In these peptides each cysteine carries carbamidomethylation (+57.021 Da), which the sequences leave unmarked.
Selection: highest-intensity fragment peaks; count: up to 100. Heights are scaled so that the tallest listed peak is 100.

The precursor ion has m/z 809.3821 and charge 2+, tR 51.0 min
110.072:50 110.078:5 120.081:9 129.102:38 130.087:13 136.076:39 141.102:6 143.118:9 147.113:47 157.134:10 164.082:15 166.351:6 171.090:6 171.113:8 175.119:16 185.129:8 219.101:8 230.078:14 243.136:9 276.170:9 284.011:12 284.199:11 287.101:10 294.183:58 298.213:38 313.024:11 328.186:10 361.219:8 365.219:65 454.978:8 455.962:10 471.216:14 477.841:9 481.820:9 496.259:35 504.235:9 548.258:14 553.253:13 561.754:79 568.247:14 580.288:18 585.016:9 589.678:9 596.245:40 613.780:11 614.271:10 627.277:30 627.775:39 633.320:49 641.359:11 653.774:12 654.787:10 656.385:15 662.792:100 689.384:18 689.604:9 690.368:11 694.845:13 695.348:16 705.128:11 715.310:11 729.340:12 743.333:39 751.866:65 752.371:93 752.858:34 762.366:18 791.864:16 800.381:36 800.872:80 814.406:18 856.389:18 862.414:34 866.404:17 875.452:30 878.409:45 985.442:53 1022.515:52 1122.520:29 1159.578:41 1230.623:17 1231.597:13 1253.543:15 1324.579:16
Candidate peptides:
* N[+0.9840]NGTAHFLEHMAFK (50%)
* NN[+0.9840]GTAHFLEHMAFK (45%)
From protein: Mitochondrial-processing peptidase subunit beta (PMPCB, O75439) | Residues: 96-109 | Taxon: Homo sapiens
Peak annotations (best match): 147.113 [y1], 294.183 [y2], 365.219 [y3], 496.259 [y4], 633.320 [y5], 762.366 [y6], 875.452 [y7], 1022.515 [y8], 1159.578 [y9], 580.288 [y9^2], 1230.623 [y10], 694.845 [y12^2], 751.866 [y13^2], 230.078 [b2], 287.101 [b3], 596.245 [b6], 856.389 [b8], 985.442 [b9], 561.754 [b10^2], 1253.543 [b11], 627.277 [b11^2], 1324.579 [b12], 662.792 [b12^2], 129.102 [y1-18], 130.087 [y1-17], 276.170 [y2-18], 568.247 [a6], 800.381 [parent-18^2], 800.872 [parent-17^2], 243.136 [int LE], 110.072 [imm H], 120.081 [imm F], 627.775 [b11^2 isotope], 695.348 [y12^2 isotope], 752.371 [y13^2 isotope]

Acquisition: The sample under study is from Homo sapiens. Enzymatic digestion was performed using trypsin. Frag. method: HCD.